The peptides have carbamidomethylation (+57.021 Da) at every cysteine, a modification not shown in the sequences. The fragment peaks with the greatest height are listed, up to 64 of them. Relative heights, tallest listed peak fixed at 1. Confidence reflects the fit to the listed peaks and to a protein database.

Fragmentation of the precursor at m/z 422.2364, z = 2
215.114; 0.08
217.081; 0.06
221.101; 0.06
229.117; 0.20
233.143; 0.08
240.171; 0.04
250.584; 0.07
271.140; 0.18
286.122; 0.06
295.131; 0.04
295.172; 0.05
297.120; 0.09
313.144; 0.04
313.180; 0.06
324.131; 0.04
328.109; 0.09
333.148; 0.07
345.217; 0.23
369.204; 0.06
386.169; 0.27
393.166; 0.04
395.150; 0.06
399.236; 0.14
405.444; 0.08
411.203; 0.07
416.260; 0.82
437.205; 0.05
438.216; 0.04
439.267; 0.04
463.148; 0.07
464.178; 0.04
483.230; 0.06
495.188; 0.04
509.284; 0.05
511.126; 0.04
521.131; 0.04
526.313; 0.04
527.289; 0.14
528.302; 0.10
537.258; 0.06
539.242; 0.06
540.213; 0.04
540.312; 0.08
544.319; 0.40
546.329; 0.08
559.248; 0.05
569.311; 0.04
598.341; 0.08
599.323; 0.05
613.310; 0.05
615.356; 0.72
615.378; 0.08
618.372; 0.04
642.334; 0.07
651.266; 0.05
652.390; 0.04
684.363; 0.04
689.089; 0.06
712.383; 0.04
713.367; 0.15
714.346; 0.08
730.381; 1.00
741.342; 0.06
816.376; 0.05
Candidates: {"LDAQALGR": "98%"}
Mods: none | Elemental formula: C35H62N12O12 | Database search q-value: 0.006 | Protein match: GTPase HflX (hflX, A0A0H3C7H6) | Organism: Caulobacter vibrioides | Measured neutral mass: 842.458 Da
Fragment assignments:
730.381  y7
416.260  y4
615.356  y6
544.319  y5
386.169  int DAQA
229.117  b2
271.140  int AQA
399.236  y4-NH3
527.289  y5-NH3
215.114  y2-NH3

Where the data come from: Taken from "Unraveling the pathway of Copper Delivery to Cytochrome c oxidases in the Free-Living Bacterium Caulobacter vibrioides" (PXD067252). Sample: Caulobacter vibrioides NA1000. Sample conditions: strain: NA1000; material: whole cells. Peptides were generated by digestion with trypsin. These spectra were measured on timsTOF Pro.